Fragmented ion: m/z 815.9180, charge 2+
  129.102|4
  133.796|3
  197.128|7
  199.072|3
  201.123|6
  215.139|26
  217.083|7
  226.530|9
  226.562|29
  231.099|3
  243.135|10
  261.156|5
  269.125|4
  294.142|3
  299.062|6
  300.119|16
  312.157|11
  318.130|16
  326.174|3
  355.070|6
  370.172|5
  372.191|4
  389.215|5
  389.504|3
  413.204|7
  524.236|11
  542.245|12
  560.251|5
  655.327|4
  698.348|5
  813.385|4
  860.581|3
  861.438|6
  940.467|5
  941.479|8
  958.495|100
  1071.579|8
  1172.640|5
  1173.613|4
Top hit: EISETLPGNTSLQNK, near certain, 99%
Mods: none
Theoretical neutral mass: 1629.8210 Da
Mass error: +0.3 ppm
Bonds covered: 7 of 14
Order not fixed by the main ion series: E1-I2, S3-E4, G8-L12, N14-K15
Fragment annotation:
129.10: y1-18
199.07: int. SE-18
201.12: int. IS
215.14: a2
217.08: int. SE
231.10: int. ET
243.14: b2
261.16: y2
269.13: int. PGN
300.12: int. SET-18
312.16: b3-18
318.13: int. SET
370.17: int. PGNT
372.19: y3-17
389.22: y3
542.25: b5-18
560.25: b5
655.33: b6-18
861.44: y8
940.47: y9-18
941.48: y9-17
958.50: y9
1071.58: y10
1172.64: y11

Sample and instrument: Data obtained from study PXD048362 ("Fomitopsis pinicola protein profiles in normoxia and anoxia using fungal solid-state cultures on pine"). The sample analysed here came from Fomitopsis pinicola. Proteolytic enzyme: trypsin. MS/MS acquired on Orbitrap Exploris 480.